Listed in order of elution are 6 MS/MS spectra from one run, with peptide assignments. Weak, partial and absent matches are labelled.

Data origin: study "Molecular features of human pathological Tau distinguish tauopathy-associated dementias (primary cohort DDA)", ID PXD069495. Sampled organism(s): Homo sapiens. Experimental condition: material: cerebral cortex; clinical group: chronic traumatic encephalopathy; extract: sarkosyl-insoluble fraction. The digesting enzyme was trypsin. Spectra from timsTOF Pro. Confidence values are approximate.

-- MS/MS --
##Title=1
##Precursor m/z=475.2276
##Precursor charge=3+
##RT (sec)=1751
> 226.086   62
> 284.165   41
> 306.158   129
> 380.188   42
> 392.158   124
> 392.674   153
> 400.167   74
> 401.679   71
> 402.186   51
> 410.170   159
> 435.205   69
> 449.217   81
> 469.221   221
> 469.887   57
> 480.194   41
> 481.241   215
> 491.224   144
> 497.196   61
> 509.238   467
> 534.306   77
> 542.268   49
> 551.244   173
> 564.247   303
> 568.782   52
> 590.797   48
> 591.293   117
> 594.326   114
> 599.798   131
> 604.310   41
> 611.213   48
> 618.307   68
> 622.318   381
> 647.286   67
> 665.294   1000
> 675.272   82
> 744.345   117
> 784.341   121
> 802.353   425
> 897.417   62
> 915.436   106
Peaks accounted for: y2 +MR 306.16 | y3 +E 435.21 | y4 +E 564.25 | y5 +T 665.29 | y6 +H 802.35 | y6 2+ 401.68 | y7 +L 915.44 | y9 2+ +S[Dehydrated]V 542.27 | y10 2+ +P 590.80 | b4 410.17 | b5 +V 509.24 | b6 +L 622.32 | b7 2+ +H 380.19 | y5-H2O 647.29 | y6-H2O 784.34 | y6-H2O 2+ 392.67 | y7-H2O 897.42 | y7-H2O 2+ 449.22 | b2-H2O 226.09 | b4-H2O 392.16 | b5-H2O 491.22 | b6-H2O 604.31 | b10-NH3 2+ 551.24 | a5 481.24 | a6 594.33 | p-H2O 3+ 469.22
What it could be:
- QDPS[Dehydrated]VLHTEEMR: low
- QD[Dehydrated]PSVLHTEEMR: very low
These differ only in where the modification sits.

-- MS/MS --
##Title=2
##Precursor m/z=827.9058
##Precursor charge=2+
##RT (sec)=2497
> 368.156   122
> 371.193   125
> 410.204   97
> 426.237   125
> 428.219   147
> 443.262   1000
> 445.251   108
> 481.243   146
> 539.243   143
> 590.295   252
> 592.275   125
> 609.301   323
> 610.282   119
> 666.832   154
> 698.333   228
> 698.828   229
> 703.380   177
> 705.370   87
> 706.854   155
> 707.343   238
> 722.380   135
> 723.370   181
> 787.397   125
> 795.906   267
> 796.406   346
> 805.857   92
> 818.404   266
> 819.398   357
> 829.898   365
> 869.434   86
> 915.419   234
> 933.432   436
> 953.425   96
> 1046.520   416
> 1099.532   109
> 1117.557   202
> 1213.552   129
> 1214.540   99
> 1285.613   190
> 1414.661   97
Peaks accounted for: -
What it could be: unidentified

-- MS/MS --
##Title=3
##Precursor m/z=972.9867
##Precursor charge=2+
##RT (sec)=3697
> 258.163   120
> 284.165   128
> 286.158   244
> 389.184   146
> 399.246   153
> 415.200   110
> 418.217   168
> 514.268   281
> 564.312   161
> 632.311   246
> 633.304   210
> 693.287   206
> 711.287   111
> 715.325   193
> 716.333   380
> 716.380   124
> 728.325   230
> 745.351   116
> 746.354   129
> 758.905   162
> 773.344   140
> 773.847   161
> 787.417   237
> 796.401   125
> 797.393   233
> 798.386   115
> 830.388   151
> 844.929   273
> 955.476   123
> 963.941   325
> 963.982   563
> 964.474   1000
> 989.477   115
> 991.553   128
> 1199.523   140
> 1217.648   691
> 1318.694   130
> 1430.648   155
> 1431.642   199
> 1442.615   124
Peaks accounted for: y4 564.31 | y8 991.55 | y10 +PE 1217.65 | y11 +T 1318.69 | y13 2+ +PT 758.91 | y14 2+ +G 787.42 | b8 728.33 | b8-NH3 711.29 | p-H2O 2+ 963.98 | p-NH3 2+ 964.47
What it could be:
- EGANGPTTPEADKIFLER: fairly high

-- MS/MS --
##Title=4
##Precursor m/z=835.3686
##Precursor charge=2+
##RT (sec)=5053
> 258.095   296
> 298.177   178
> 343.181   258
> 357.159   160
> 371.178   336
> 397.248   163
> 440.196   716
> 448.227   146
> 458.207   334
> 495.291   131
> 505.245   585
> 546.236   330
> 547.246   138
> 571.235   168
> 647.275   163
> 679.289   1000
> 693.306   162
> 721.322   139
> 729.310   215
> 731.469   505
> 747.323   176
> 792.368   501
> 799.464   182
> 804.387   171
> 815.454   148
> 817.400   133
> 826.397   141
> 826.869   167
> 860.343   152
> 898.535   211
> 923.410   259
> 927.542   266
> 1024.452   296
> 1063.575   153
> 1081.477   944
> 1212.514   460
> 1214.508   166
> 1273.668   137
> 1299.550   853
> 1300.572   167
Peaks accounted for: y3 +WDK 448.23 | y4 +G 505.25 | y5 +C[Propionamide] 679.29 | y6 +I 792.37 | y7 +M 923.41 | b8 747.32 | b8-H2O 729.31 | b9-H2O 860.34 | p-NH3 2+ 826.87
What it could be:
- [Delta:H(2)C(2)]-GMGLSMGSMIC[Propionamide]GWDK: very low

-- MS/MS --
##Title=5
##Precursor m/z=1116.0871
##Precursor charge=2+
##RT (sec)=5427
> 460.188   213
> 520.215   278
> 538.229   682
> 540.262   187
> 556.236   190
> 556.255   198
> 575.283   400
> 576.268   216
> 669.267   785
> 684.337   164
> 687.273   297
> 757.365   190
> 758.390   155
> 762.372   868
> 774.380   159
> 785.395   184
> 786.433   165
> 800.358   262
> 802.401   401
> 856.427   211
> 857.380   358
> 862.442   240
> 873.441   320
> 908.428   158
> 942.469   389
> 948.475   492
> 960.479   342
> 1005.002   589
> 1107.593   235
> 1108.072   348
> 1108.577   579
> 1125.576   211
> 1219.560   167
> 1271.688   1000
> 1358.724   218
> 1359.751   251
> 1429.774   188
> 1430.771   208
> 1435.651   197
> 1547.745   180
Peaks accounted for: y5 576.27 | y7 +SV 762.37 | y9 +SV 948.48 | y12 +PLL 1271.69 | y13 +S 1358.72 | y14 +A 1429.77 | b5 575.28 | b7 +NL 802.40 | b8 +A 873.44 | b9 +S 960.48 | b7-NH3 785.40 | b8-NH3 856.43 | b9-H2O 942.47 | p-NH3 2+ 1107.59 | y14 isotope 1430.77
What it could be:
- VTSTWNLASPLLSVSVDGTQR: fairly high

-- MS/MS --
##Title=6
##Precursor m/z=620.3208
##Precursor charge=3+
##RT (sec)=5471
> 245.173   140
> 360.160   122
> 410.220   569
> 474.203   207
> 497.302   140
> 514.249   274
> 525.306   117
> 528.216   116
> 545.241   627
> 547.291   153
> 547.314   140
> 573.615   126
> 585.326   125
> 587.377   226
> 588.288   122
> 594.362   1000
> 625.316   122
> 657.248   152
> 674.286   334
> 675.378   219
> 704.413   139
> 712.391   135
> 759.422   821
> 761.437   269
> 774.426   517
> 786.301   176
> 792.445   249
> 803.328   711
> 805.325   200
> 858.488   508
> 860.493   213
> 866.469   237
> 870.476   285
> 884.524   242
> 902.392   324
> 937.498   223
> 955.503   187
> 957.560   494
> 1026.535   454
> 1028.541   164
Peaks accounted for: y5 587.38 | y7 +GD 759.42 | y8 +V 858.49 | y9 +V 957.56 | b3 +[Formyl]-MSI 360.16 | b4 +N 474.20 | b5 +A 545.24 | b6 +E 674.29 | b7 +E 803.33 | b8 +V 902.39 | b5-NH3 528.22 | b6-NH3 657.25 | b7-NH3 786.30
What it could be:
- [Formyl]-MSINAEEVVVGDLVEVK: medium
- MS[Formyl]INAEEVVVGDLVEVK: very low
These differ only in where the modification sits.